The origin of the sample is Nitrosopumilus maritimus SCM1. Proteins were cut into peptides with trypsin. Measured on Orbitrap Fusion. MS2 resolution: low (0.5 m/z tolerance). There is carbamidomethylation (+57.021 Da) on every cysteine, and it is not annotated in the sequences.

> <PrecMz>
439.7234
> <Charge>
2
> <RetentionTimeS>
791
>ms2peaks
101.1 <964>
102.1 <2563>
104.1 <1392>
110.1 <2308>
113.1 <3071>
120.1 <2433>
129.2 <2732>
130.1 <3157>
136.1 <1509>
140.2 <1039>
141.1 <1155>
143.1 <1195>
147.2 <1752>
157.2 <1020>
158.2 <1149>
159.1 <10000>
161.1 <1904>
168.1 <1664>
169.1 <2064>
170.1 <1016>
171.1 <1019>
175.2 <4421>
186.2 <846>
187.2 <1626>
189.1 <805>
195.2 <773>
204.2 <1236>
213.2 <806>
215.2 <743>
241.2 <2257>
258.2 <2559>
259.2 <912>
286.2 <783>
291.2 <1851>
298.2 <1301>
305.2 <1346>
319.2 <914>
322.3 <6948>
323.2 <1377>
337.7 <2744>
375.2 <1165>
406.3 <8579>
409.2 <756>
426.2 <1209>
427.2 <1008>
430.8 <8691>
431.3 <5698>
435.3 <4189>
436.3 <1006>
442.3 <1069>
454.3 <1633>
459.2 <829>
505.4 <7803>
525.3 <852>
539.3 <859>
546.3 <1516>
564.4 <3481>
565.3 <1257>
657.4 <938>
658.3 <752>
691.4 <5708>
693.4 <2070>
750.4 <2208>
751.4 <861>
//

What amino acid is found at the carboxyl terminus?
Arginine (R)

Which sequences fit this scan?
QGEEIFR
ID confidence: 99%
Other possibilities: -

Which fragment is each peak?
y1+ at 175.2; y2+ at 322.3; y3+ at 435.3; y4+ at 564.4; y5+ at 693.4; y6+ at 750.4; b2+ at 186.2; y1-H2O+ at 157.2; y2-NH3+ at 305.2; b2-H2O+ at 168.1; b2-NH3+ at 169.1; b3-NH3+ at 298.2; b4-H2O+ at 426.2; b5-H2O+ at 539.3; a1+ at 101.1; a2+ or y1-NH3+ at 158.2; prec-H2O++ at 430.8; imm. F at 120.1; y3+ isotope at 436.3; y4+ isotope at 565.3; y6+ isotope at 751.4